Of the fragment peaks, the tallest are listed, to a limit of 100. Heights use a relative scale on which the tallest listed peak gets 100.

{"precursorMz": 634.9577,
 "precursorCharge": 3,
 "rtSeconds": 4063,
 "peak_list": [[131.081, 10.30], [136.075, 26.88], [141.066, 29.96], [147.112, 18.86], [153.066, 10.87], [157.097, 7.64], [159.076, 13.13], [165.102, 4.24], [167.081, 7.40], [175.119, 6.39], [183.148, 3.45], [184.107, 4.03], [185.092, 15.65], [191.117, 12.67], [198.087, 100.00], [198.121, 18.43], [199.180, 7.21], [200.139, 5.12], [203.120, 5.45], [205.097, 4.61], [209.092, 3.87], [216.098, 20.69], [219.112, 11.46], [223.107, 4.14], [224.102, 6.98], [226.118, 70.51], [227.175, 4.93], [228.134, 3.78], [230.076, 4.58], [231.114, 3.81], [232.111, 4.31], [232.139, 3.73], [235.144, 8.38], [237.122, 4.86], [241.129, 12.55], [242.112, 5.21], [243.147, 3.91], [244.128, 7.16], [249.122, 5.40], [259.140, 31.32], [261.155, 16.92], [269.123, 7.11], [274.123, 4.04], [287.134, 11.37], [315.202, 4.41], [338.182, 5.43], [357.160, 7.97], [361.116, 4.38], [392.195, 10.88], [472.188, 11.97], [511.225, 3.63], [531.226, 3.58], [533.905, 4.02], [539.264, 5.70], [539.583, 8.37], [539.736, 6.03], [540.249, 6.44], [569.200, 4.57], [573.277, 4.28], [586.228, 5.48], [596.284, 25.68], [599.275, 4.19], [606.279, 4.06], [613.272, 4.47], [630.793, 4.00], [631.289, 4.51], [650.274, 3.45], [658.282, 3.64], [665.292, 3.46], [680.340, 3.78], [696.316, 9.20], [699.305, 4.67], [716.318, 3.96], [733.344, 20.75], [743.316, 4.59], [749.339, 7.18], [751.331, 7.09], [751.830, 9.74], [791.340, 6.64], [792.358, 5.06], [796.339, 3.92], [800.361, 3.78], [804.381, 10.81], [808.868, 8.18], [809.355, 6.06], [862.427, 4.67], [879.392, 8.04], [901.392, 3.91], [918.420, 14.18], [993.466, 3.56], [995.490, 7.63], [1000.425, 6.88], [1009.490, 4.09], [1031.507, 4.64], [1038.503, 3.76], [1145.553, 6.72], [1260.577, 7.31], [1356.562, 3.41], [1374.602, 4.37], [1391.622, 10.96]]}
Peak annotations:
147.112	y1
261.155	y2
131.081	y2^2
392.195	y3
539.264	y4
596.284	y5
733.344	y6
804.381	y7
918.420	y8
1031.507	y9
1145.553	y10
573.277	y10^2
1260.577	y11
630.793	y11^2
1391.622	y12
696.316	y12^2
808.868	y14^2
159.076	b2
216.098	b3
287.134	b4
243.147	y2-18
244.128	y2-17
716.318	y6-17
901.392	y8-17
1374.602	y12-17
751.331	y13-18^2
751.830	y13-17^2
800.361	y14-17^2
141.066	b2-18
198.087	b3-18
269.123	b4-18
259.140	a4
200.139	NL-28 internal
205.097	GF internal
226.118	PQ internal
228.134	NL internal
230.076	DN internal
357.160	PQM internal
361.116	MDN internal
472.188	PQMD internal
586.228	PQMDN internal
Shortlist:
#1 GTGAPQMDNLNAHGFMNK: 99%
Modifications: none
Formula: C79H123N25O26S2
Share of listed intensity explained: 60%
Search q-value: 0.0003

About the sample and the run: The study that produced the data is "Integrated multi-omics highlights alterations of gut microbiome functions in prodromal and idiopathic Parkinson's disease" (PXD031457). The sample: organism: human gut metagenome; material: feces. Protease used: trypsin. Data acquired on Q Exactive HF.